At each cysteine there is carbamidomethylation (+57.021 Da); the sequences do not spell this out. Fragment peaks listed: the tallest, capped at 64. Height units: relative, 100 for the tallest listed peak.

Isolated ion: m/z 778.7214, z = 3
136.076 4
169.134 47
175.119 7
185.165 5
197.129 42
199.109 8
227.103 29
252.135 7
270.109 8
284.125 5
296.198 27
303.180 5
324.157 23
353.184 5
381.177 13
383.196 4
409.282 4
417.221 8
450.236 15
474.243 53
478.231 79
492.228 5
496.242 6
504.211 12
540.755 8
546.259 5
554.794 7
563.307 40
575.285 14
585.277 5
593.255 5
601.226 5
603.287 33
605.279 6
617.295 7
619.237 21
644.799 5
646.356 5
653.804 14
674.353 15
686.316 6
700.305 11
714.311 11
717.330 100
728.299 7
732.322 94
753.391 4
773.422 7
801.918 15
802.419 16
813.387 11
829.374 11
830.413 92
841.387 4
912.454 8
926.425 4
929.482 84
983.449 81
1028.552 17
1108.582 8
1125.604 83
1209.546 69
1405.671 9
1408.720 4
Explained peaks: y1 (175.12); y2 (303.18); y3 (417.22); y4 (474.24); y5 (603.29); y6 (717.33); y7 (830.41); y8 (929.48); y9 (1028.55); y10 (1125.60); y10^2 (563.31); y13 (1408.72); y14^2 (753.39); y15^2 (801.92); b4 (383.20); b5 (546.26); b6 (617.30); b7 (732.32); b8 (829.37); b9 (926.43); b10 (983.45); b12 (1209.55); b14 (1405.67); y5-18 (585.28); y6-17 (700.31); y7-17 (813.39); y8-17 (912.45); y10-17 (1108.58); y10-17^2 (554.79); b7-18 (714.31); internal-PV-28 (169.13); internal-PV (197.13); internal-PE-28 (199.11); internal-PE (227.10); internal-PPG (252.14); internal-PGD (270.11); internal-ADP (284.13); internal-PVV (296.20); internal-PEP (324.16); internal-ADPP (381.18); internal-PVVL (409.28); internal-PPGPE (478.23); internal-PGDYA (504.21); internal-PPGPEP (575.29); internal-PGDYAD (619.24); Imm-Y (136.08); y15^2 13C (802.42)
Top hit: LPGDYADPPGPEPVVLNEGNQR
Confidence: 95%
Chemical formula: C102H156N28O35; Theoretical neutral mass: 2333.1288 Da; Mass error: +5.8 ppm; Intensity explained: 91%; Bond coverage: 17 of 21; Precursor neutral mass: 2333.142 Da; Order not shown by the fragments: L1-D4, P11-E12

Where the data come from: Organism of origin: Homo sapiens. The peptides result from digestion with trypsin. Which fragmentation method? HCD.